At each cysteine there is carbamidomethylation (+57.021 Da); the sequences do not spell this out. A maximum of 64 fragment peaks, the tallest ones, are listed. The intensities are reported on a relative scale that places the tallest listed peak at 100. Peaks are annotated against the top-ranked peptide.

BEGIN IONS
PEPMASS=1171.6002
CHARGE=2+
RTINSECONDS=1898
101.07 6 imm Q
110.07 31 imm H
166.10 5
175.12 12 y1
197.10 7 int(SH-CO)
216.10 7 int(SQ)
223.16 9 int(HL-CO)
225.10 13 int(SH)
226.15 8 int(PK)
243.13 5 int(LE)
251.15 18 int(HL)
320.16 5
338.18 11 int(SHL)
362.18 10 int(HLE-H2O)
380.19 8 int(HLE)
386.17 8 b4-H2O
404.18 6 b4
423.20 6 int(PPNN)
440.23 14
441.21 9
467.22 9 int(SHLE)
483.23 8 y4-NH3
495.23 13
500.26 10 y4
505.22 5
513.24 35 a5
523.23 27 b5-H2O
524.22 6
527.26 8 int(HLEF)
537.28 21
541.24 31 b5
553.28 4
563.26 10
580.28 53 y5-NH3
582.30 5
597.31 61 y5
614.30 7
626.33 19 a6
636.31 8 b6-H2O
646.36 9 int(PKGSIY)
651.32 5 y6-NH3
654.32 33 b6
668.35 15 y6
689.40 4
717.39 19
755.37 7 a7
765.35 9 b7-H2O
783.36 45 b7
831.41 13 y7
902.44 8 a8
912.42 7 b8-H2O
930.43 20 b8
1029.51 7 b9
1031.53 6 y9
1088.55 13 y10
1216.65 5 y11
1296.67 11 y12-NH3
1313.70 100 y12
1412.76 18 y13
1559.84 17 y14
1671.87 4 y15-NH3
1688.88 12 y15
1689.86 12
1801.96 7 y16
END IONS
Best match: TSQSHLEFVPKGSIYAPPNNR
Certainty: 99%
Modifications: none; Calculated monoisotopic mass: 2341.1815 Da; Precursor mass error: +1.9 ppm; Backbone bonds with an ion: 14 of 20; Neutral mass: 2341.186 Da; Order not shown by the fragments: T1-S4, S13-I14, P18-N20

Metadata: Recorded for this sample: run type: standard. Fragmentation | HCD. The peptides are synthetic standards.